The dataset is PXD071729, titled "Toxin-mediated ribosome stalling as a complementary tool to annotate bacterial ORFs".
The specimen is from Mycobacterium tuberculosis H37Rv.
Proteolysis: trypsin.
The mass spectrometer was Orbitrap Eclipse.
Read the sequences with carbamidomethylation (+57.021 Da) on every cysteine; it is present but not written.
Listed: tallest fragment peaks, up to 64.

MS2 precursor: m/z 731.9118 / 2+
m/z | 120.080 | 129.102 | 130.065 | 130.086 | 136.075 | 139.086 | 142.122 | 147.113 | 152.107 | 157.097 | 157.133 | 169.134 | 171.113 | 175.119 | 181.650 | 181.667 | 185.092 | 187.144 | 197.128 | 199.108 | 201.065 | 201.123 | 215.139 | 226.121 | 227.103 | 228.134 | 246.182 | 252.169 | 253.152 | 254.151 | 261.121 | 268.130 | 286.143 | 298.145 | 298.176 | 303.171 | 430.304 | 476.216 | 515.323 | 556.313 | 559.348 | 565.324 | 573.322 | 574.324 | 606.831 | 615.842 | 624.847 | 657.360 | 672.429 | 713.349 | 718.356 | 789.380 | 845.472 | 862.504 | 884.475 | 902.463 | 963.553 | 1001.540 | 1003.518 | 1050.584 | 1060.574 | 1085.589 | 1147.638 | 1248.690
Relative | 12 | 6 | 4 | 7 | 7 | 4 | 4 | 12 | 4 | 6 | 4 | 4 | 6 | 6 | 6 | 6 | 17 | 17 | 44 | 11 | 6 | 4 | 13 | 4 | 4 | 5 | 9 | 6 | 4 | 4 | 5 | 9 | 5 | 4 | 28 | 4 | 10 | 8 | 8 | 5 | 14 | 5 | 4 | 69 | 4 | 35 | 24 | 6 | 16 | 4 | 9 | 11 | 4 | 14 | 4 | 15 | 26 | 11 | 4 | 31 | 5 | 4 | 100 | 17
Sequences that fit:
- LTTPSTW(kyn)LEALVK (90%)
Modifications: oxidation to kynurenine on W7
Calculated mass: 1461.8079 Da
Precursor error: +0.8 ppm
Matched intensity: 72%
Cleavages seen: 10 of 12
Species: Mycobacterium tuberculosis
Peak assignments: 129.10 [y(1)-18], 130.09 [y(1)-17], 147.11 [y(1)], 157.10 [internal PS-28], 171.11 [internal TP-28], 185.09 [internal PS], 187.14 [a(2)], 197.13 [b(2)-18], 199.11 [internal TP], 215.14 [b(2)], 246.18 [y(2)], 298.18 [b(3)-18], 430.30 [y(4)], 476.22 [internal PSTW(kyn)], 559.35 [y(5)], 565.32 [y(10)-18(2+)], 574.32 [y(10)(2+)], 615.84 [y(11)-18(2+)], 624.85 [y(11)(2+)], 672.43 [y(6)], 845.47 [y(7)-17], 862.50 [y(7)], 963.55 [y(8)], 1050.58 [y(9)], 1147.64 [y(10)], 1248.69 [y(11)]